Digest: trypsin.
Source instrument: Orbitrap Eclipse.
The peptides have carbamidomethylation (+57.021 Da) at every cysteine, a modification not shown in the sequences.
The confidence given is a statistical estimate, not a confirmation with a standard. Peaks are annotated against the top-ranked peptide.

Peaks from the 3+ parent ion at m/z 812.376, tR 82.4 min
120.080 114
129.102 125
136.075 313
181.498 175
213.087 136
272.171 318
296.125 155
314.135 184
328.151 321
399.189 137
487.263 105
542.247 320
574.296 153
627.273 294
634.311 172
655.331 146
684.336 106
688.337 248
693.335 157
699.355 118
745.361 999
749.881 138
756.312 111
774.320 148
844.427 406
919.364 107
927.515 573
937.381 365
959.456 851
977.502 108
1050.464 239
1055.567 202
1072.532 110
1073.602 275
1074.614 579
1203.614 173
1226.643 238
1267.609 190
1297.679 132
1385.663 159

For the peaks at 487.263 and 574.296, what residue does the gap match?
Peak-to-peak difference 87.033; matches serine (S), residue mass 87.032.

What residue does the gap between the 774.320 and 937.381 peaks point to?
Peak-to-peak difference 163.061; matches tyrosine (Y), residue mass 163.063.

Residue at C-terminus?
R, that is, arginine.

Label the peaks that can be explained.
Y immonium 136.075
internal PD 213.087
y2 272.171
internal PDT-H2O 296.125
internal PDT 314.135
y4 487.263
internal PDTID 542.247
y5 574.296
y13-H2O(2+) 684.336
y6 688.337
y13(2+) 693.335
y7 745.361
y14(2+) 749.881
b7-H2O 756.312
b7 774.320
y8 844.427
b8-H2O 919.364
b8 937.381
y9 959.456
b9 1050.464
y10 1072.532
y13 1385.663

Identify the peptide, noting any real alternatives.
SGEEEELYLPDTIDVGNSSQPR
Assignment confidence: firm, 99%

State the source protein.
Ras-related protein Rab7 (P31022, Pisum sativum), residues 179 to 200.

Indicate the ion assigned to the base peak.
The peak at m/z 745.361 is the ion y7, which here means the last 7 residues (GNSSQPR), charge 1+.

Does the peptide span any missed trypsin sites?
None.

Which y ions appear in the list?
y2, y4, y5, y6, y7, y8, y9, y10, y13 and y14.